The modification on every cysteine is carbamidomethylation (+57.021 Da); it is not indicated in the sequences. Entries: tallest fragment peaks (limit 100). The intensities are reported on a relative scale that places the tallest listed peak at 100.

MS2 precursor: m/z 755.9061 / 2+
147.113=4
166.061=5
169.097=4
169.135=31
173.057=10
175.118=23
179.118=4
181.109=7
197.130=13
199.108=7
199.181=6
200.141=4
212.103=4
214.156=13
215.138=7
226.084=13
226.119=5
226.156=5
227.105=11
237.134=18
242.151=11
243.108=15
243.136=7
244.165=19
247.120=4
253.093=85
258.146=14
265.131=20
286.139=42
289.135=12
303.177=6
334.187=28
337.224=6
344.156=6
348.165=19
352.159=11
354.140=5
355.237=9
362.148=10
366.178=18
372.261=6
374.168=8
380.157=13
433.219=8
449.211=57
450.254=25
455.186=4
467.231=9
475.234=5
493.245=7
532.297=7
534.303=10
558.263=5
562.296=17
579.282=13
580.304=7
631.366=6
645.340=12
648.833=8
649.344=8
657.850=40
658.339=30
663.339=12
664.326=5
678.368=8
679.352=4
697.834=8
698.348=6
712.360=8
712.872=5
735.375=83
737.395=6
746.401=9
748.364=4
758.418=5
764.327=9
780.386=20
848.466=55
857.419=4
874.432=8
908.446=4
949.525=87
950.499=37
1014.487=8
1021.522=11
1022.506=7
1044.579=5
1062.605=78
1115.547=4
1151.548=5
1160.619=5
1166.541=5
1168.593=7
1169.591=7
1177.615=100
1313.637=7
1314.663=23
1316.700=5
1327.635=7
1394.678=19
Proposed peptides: {"PVHDLTIGVEFGAR": 0.99}
Chemical formula: C68H107N19O20
Calculated mass: 1509.7940 Da
Explained intensity: 61%
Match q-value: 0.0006
Stretches of unproven order: P1-V2, G12-A13
Labelled peaks: 175.118 y(1) +R, 303.177 y(3) +GA, 450.254 y(4) +F, 579.282 y(5) +E, 678.368 y(6) +V, 735.375 y(7) +G, 848.466 y(8) +I, 949.525 y(9) +T, 1062.605 y(10) +L, 1177.615 y(11) +D, 1314.663 y(12) +H, 657.850 y(12)(2+), 197.130 b(2) +PV, 334.187 b(3) +H, 449.211 b(4) +D, 562.296 b(5) +L, 663.339 b(6) +T, 433.219 y(4)-NH3, 1044.579 y(10)-H2O, 580.304 y(11)-H2O(2+), 648.833 y(12)-H2O(2+), 179.118 b(2)-H2O, 645.340 b(6)-H2O, 758.418 b(7)-H2O, 169.135 a(2), 534.303 a(5), 215.138 int LT, 237.134 int VH, 253.093 int HD, 286.139 int GVE, 352.159 int VHD, 366.178 int HDL

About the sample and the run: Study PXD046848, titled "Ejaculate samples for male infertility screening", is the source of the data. organism=Homo sapiens. Sample conditions: material: spermatozoa; clinical group: healthy normozoospermic fertile. The proteins underwent trypsin digestion. The spectra were recorded on Q Exactive HF.